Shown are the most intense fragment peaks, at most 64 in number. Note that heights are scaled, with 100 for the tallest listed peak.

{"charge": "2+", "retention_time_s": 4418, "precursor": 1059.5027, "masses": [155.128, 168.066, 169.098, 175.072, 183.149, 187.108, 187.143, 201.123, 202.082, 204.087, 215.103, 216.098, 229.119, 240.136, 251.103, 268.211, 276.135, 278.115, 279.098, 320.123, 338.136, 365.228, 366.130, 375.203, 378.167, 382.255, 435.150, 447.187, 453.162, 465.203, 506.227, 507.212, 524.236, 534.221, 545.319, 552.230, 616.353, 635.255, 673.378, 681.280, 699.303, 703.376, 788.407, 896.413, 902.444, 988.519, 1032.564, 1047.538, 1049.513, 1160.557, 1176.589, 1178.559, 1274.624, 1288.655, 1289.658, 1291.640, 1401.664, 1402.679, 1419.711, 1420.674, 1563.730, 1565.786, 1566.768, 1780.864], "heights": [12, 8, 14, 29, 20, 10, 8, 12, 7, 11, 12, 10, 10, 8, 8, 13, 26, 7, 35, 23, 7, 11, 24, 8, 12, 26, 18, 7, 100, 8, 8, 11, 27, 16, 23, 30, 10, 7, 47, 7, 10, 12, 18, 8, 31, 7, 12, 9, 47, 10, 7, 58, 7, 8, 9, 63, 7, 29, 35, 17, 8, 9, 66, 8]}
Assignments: 155.128 = y1 +K(+8.01); 268.211 = y2 +I; 382.255 = y3 +N; 545.319 = y4 +Y; 616.353 = y5 +A; 673.378 = y6 +G; 788.407 = y7 +D; 902.444 = y8 +N; 1049.513 = y9 +F; 1178.559 = y10 +E; 1291.640 = y11 +L; 1419.711 = y12 +Q; 1566.768 = y13 +F; 1780.864 = y15 +DV; 175.072 = b2 +SS; 338.136 = b3 +Y; 453.162 = b4 +D; 552.230 = b5 +V; 699.303 = b6 +F; 365.228 = y3-NH3; 1160.557 = y10-H2O; 1274.624 = y11-NH3; 1402.679 = y12-NH3; 320.123 = b3-H2O; 435.150 = b4-H2O; 534.221 = b5-H2O; 681.280 = b6-H2O; 524.236 = a5; 187.108 = internal DV-CO; 215.103 = internal DV; 251.103 = internal SY; 276.135 = internal FQ; 278.115 = internal YN; 279.098 = internal YD; 366.130 = internal SYD; 375.203 = internal VFQ; 378.167 = internal YDV; 465.203 = internal SYDV
Peptide call: SSYDVFQLEFNDGAYNIK(+8.01) (99%)
Modified residues: a heavy SILAC label on K18; Elemental formula: C90[13C]6H136N20[15N]2O32; Precursor mass error: +3.6 ppm; Protein: Fascin (FSCN1, Q16658); Residues: 409-426; Organism: Homo sapiens; Neutral mass: 2116.991 Da; Residues whose order the peaks leave open: none

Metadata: The sample was obtained from Homo sapiens. Experimental condition: strain: HAP1; material: cells; dose: 5 µM; time: 4 hours; extract: diGly (ubiquitin remnant) peptide enrichment. The peptides come from proteins digested with trypsin. Setup: Q Exactive Plus, HCD.